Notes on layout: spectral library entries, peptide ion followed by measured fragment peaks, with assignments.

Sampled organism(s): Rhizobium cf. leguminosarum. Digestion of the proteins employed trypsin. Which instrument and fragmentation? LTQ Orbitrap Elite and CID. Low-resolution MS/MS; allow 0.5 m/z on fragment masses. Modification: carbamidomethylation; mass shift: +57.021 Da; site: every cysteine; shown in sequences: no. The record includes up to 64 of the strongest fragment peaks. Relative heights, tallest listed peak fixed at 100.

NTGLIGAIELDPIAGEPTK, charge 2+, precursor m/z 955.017
927.37(100) (y9)
1169.52(96) (y11)
1411.71(77)
1410.64(66) (y14)
1170.49(62) (y11 M+1)
812.29(58) (y8)
1283.55(54)
982.39(49) (b10)
1282.61(48) (y12)
928.35(44) (y9 M+1)
1564.74(43) (b16)
1097.46(39) (b11)
1040.38(38) (y10)
1565.80(37) (b16 M+1)
723.27(33) (b8-NH3)
1041.45(33)
1354.54(29)
813.36(27) (y8 M+1)
869.35(24) (b9)
722.21(23) (b8-H2O)
1523.80(22) (y15)
1353.58(22) (y13)
983.44(22) (b10 M+1)
1121.52(21)
1524.78(20) (y15 M+1)
1762.76(19) (b18)
740.21(19) (b8)
1098.45(18) (b11 M+1)
602.11(17) (y6)
965.38(16) (b10-NH3)
864.43(16)
852.28(16) (b9-NH3)
344.98(15) (y3)
610.19(15) (b7-NH3)
1378.59(15) (b14)
1308.62(14) (b13 M+1)
1763.59(14) (b18 M+1)
1307.62(14) (b13)
627.12(14) (b7)
1763.93(13)
966.45(13)
1122.47(13)
935.39(13)
851.27(13) (b9-H2O)
1171.37(12)
1379.76(12) (b14 M+1)
765.22(12)
1046.30(11)
964.43(11) (b10-H2O)
724.17(10) (b8-NH3 M+1)
936.52(10)
1547.50(9)
929.24(9)
538.18(9) (b6-H2O)
937.37(9)
1144.39(8)
1436.69(8)
898.25(8)
609.14(8) (b7-H2O)
531.01(8) (y5)
385.99(8) (b4)
695.18(8)
1566.59(8)
1412.54(7)
Confidence: secure